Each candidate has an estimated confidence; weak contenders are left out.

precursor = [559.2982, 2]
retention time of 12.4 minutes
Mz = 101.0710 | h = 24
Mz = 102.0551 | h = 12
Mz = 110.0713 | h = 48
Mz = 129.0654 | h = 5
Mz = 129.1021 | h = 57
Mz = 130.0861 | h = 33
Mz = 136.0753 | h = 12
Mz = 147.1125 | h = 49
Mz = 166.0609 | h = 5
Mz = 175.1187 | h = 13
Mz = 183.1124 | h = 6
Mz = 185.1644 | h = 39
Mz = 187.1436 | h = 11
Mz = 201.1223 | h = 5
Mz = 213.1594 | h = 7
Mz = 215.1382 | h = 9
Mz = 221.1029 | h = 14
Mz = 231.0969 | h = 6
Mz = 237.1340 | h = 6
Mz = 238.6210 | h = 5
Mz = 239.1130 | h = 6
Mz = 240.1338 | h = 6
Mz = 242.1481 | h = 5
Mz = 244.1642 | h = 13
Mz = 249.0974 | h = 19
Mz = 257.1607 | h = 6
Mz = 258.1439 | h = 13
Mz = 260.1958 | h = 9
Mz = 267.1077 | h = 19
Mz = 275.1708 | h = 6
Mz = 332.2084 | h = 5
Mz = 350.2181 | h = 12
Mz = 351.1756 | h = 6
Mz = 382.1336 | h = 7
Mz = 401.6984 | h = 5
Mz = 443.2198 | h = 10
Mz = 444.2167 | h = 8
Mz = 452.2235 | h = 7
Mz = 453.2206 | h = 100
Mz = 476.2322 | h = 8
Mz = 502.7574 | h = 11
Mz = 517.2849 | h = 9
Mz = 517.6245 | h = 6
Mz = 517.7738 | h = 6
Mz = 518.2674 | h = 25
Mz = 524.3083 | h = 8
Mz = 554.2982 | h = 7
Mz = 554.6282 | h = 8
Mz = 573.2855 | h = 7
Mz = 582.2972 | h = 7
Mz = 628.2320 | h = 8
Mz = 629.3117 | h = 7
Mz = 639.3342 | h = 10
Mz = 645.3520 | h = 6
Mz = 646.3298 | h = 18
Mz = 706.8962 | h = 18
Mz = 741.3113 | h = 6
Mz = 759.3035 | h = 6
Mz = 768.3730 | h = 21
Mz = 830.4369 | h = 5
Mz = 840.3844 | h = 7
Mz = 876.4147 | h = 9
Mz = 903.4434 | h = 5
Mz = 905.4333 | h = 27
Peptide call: LVHEDYTLK
How sure: 99%
PTMs: none | Chemical formula: C51H80N12O16 | Precursor error: +0.3 ppm | Explained intensity: 63% | Backbone bonds with an ion: 7 of 8 | Taxon: Homo sapiens | Measured neutral mass: 1116.582 Da
Annotation: 102.0551 (Imm-E); 110.0713 (Imm-H); 129.1021 (y1-H2O); 130.0861 (y1-NH3); 136.0753 (Imm-Y); 147.1125 (y1); 185.1644 (a2); 187.1436 (internal TL-CO); 213.1594 (b2); 215.1382 (internal TL); 237.1340 (internal VH); 239.1130 (internal HE-CO); 240.1338 (b4²⁺); 249.0974 (internal HE-H2O); 260.1958 (y2); 267.1077 (internal HE); 332.2084 (b3-H2O); 350.2181 (b3); 382.1336 (internal HED); 444.2167 (y7-H2O²⁺); 453.2206 (y7²⁺); 502.7574 (y8²⁺); 524.3083 (y4); 639.3342 (y5); 768.3730 (y6); 840.3844 (b7-H2O); 905.4333 (y7)

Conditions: The sample derives from Homo sapiens. The digestion used trypsin. These are HCD spectra.